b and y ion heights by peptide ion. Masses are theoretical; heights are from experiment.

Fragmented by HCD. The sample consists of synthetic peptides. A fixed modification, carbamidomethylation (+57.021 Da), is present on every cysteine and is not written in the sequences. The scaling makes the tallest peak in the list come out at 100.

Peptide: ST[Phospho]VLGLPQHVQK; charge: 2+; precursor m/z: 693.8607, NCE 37
147.113 7 y1
269.053 5 b2
275.171 8 y2
368.122 3 b3
368.709 4 y6++
374.240 8 y3
511.299 29 y4
639.357 6 y5
736.410 100 y6
849.494 9 y7
906.516 47 y8
1019.600 28 y9
1118.668 3 y10

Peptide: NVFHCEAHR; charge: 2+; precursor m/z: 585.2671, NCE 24
175.119 16 y1
214.119 32 b2
312.178 8 y2
383.215 10 y3
405.177 33 y6++
478.711 100 y7++
498.246 8 b4
528.246 10 y8++
672.288 35 y5
809.347 46 y6
956.416 44 y7
995.415 13 b8

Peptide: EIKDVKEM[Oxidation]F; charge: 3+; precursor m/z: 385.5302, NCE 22
166.086 39 y1
243.134 1 b2
313.122 1 y2
335.167 8 y5++
421.735 4 b7++
442.164 2 y3
456.728 7 y7++
486.256 100 b4
495.252 13 b8++
513.270 2 y8++
570.259 13 y4
585.324 2 b5

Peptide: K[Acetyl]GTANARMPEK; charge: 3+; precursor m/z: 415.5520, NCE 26
147.113 20 y1
228.134 11 b2
329.182 4 b3
366.197 1 y6++
371.204 10 b7++
373.208 6 y3
423.219 5 y7++
436.724 8 b8++
458.737 14 y8++
485.250 1 b9++
504.249 1 y4
509.261 34 y9++
514.262 4 b5
537.772 100 y10++
549.772 11 b10++
660.350 2 y5
731.387 4 y6
845.430 7 y7
872.441 6 b8
916.467 3 y8

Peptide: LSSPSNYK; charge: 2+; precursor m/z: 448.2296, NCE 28
147.113 4 y1
201.123 38 b2
304.656 22 y5++
310.176 5 y2
348.172 24 y6++
424.219 6 y3
511.251 14 y4
608.304 73 y5
695.336 100 y6
782.368 83 y7

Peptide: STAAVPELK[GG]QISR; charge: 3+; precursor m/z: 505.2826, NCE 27
175.119 2 y1
189.087 14 b2
260.124 4 b3
262.151 5 y2
331.161 8 b4
373.219 2 y5++
375.235 4 y3
429.761 2 y6++
430.230 2 b5
503.294 11 y4
542.809 100 y8++
592.343 11 y9++
627.862 2 y10++
663.380 5 y11++
745.432 6 y5
858.516 5 y6
987.558 3 y7
1084.611 18 y8

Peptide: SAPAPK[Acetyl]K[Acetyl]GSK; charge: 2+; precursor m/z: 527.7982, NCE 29
147.113 2 y1
159.076 5 b2
256.129 6 b3
327.166 3 b4
364.719 43 y6++
400.237 4 y7++
448.764 100 y8++
461.272 4 y4
484.282 2 y9++
631.377 1 y5
728.430 41 y6
799.467 6 y7
896.520 13 y8

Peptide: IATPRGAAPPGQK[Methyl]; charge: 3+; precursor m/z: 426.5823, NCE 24
185.128 11 b2
270.661 11 y5++
286.176 1 b3
443.261 10 y4
496.785 18 y10++
540.314 6 y5
547.309 88 y11++
582.828 100 y12++
738.426 7 b8
739.410 2 y8

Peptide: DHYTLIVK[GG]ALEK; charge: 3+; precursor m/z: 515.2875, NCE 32
147.113 27 y1
253.093 44 b2
276.155 23 y2
351.711 5 y5++
372.190 2 b6++
389.239 24 y3
401.245 22 y6++
416.156 33 b3
457.787 5 y7++
460.277 70 y4
517.204 66 b4
578.311 1 b9++
630.288 99 b5
702.414 100 y5
743.372 65 b6
801.483 86 y6
842.441 19 b7
914.567 12 y7
1084.579 1 b8

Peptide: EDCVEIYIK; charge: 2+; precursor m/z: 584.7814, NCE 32
147.113 47 y1
245.077 11 b2
260.197 36 y2
405.107 10 b3
423.260 51 y3
462.747 11 y7++
504.176 3 b4
536.344 35 y4
665.387 100 y5
764.455 48 y6
924.486 28 y7
1039.513 7 y8

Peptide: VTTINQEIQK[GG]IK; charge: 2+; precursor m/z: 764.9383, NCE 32
147.113 14 y1
201.123 14 b2
260.197 13 y2
302.171 11 b3
415.255 3 b4
500.793 2 y7++
502.335 27 y3
529.298 5 b5
557.814 10 y8++
614.356 4 y9++
630.393 27 y4
657.357 3 b6
664.880 4 y10++
715.404 4 y11++
743.477 33 y5
786.399 3 b7
872.520 43 y6
1000.579 32 y7
1027.542 2 b9
1114.621 100 y8
1227.706 17 y9
1269.680 2 b10
1328.753 15 y10
1429.801 2 y11

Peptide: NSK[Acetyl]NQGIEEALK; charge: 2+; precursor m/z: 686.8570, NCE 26
147.113 19 y1
202.082 9 b2
260.197 15 y2
331.234 16 y3
336.159 3 b6++
372.188 47 b3
460.277 17 y4
486.231 12 b4
501.267 2 y9++
521.744 2 b9++
557.262 2 b10++
586.320 44 y10++
589.319 35 y5
614.289 13 b5
629.836 22 y11++
671.311 3 b6
702.403 11 y6
759.425 74 y7
784.395 4 b7
887.483 28 y8
913.437 2 b8
1001.526 100 y9
1042.480 2 b9
1113.517 4 b10
1171.632 23 y10
1226.601 3 b11

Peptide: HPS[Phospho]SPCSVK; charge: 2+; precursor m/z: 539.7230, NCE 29
147.113 31 y1
235.119 100 b2
246.181 7 y2
333.213 9 y3
471.194 89 y8++
489.149 8 b4
590.297 12 y5
677.329 29 y6
746.233 8 b6
833.265 7 b7
932.333 7 b8
941.380 14 y8